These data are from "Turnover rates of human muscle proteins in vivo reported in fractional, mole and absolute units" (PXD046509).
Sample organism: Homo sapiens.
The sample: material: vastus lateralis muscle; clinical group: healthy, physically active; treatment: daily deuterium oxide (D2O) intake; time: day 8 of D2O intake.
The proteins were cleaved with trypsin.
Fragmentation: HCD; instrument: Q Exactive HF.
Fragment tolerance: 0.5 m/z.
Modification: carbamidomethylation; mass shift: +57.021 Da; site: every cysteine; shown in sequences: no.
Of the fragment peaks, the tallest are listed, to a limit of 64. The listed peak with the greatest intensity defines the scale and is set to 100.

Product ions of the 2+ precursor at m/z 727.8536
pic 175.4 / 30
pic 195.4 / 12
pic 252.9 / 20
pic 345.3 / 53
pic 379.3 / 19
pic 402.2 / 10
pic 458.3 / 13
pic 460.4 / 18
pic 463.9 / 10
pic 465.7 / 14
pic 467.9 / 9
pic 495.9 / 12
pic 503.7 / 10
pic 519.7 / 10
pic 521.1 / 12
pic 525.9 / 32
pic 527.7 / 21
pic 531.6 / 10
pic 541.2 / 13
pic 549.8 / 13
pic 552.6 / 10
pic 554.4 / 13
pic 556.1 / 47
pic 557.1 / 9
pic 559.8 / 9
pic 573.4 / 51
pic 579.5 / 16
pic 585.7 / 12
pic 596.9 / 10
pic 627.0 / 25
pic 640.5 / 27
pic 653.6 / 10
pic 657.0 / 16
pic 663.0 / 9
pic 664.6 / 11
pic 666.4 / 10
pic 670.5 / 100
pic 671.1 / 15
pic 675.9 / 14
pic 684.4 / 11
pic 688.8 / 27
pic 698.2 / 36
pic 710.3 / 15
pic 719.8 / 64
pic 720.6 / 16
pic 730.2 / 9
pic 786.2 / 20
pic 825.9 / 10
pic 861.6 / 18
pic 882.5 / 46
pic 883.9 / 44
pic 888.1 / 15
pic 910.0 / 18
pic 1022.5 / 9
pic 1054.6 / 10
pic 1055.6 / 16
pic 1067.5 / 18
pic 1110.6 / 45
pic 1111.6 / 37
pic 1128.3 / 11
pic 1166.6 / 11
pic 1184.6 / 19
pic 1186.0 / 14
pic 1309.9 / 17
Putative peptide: DREGDTALHDAVR
Match probability: 0.99
Mods: none
Calculated monoisotopic mass: 1453.6910 Da
Species: Homo sapiens
Precursor neutral mass: 1453.693 Da
Interpreted peaks:
pic 175.4 / 30 y(1)+
pic 195.4 / 12 ?
pic 252.9 / 20 ?
pic 345.3 / 53 y(3)+
pic 379.3 / 19 ?
pic 402.2 / 10 ?
pic 458.3 / 13 b(4)+
pic 460.4 / 18 y(4)+
pic 463.9 / 10 ?
pic 465.7 / 14 ?
pic 467.9 / 9 ?
pic 495.9 / 12 ?
pic 503.7 / 10 ?
pic 519.7 / 10 ?
pic 521.1 / 12 ?
pic 525.9 / 32 ?
pic 527.7 / 21 ?
pic 531.6 / 10 ?
pic 541.2 / 13 ?
pic 549.8 / 13 ?
pic 552.6 / 10 ?
pic 554.4 / 13 ?
pic 556.1 / 47 b(10)++
pic 557.1 / 9 ?
pic 559.8 / 9 ?
pic 573.4 / 51 b(5)+
pic 579.5 / 16 ?
pic 585.7 / 12 ?
pic 596.9 / 10 ?
pic 627.0 / 25 ?
pic 640.5 / 27 ?
pic 653.6 / 10 ?
pic 657.0 / 16 ?
pic 663.0 / 9 ?
pic 664.6 / 11 ?
pic 666.4 / 10 ?
pic 670.5 / 100 y(12)++
pic 671.1 / 15 ?
pic 675.9 / 14 ?
pic 684.4 / 11 ?
pic 688.8 / 27 ?
pic 698.2 / 36 ?
pic 710.3 / 15 ?
pic 719.8 / 64 ?
pic 720.6 / 16 ?
pic 730.2 / 9 ?
pic 786.2 / 20 ?
pic 825.9 / 10 ?
pic 861.6 / 18 ?
pic 882.5 / 46 y(8)+
pic 883.9 / 44 ?
pic 888.1 / 15 ?
pic 910.0 / 18 ?
pic 1022.5 / 9 ?
pic 1054.6 / 10 y(10)+
pic 1055.6 / 16 ?
pic 1067.5 / 18 ?
pic 1110.6 / 45 b(10)+
pic 1111.6 / 37 b(10)+ isotope
pic 1128.3 / 11 ?
pic 1166.6 / 11 y(11)-NH3+
pic 1184.6 / 19 ?
pic 1186.0 / 14 ?
pic 1309.9 / 17 ?